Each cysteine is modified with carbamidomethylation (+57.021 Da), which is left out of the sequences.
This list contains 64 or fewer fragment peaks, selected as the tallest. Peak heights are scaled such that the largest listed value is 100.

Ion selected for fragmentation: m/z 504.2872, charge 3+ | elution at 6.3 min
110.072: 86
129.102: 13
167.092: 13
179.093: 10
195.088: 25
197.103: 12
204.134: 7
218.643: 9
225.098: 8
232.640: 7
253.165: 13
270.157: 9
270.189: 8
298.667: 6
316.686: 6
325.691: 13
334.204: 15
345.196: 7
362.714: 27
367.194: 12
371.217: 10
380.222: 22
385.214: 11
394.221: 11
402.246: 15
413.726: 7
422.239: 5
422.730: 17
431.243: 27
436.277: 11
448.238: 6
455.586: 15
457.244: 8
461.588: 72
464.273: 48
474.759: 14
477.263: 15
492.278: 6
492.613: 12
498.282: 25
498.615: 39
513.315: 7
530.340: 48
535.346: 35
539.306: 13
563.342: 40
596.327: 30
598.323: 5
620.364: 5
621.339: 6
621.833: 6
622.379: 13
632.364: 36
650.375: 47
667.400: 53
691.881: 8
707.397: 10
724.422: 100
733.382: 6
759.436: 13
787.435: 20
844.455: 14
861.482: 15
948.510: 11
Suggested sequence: LRGHVSHGHGRIGK
Conf.: near certain, 99%
Modifications: none | Molecular formula: C64H107N27O16 | Intensity explained: 75% | Bonds covered: 8 of 13 | Species: Homo sapiens | Observed mass: 1509.840 Da | Residues the ladder does not order: L1-R2, G3-H4, G10-I12, G13-K14
Peak identities:
- imm H, 110.07
- y1-H2O, 129.10
- internal GH-CO, 167.09
- internal GH, 195.09
- internal SH-CO, 197.10
- y2, 204.13
- internal SH, 225.10
- b4^2, 232.64
- b2-NH3, 253.17
- b2, 270.19
- b6-H2O^2, 316.69
- b6^2, 325.69
- y6^2, 334.20
- y7^2, 362.71
- b7-H2O^2, 385.21
- b7^2, 394.22
- b8-H2O^2, 413.73
- b8^2, 422.73
- y8^2, 431.24
- a4, 436.28
- b4, 464.27
- y9^2, 474.76
- prec-H2O^3, 498.28
- prec-NH3^3, 498.62
- y5-NH3, 513.32
- y5, 530.34
- a5, 535.35
- b5, 563.34
- y12^2, 621.34
- a6, 622.38
- b6-H2O, 632.36
- b6, 650.38
- y6, 667.40
- y7-NH3, 707.40
- y7, 724.42
- a7, 759.44
- b7, 787.44
- b8, 844.46
- y8, 861.48
- y9, 948.51

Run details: Sample from Homo sapiens. The sample: strain: U2OS; treatment: hydroxyurea; time: 24 h; extract: His10-SUMO-2 conjugate purification (denaturing). Proteins were subjected to digestion with trypsin. Tandem mass spectra were obtained by HCD.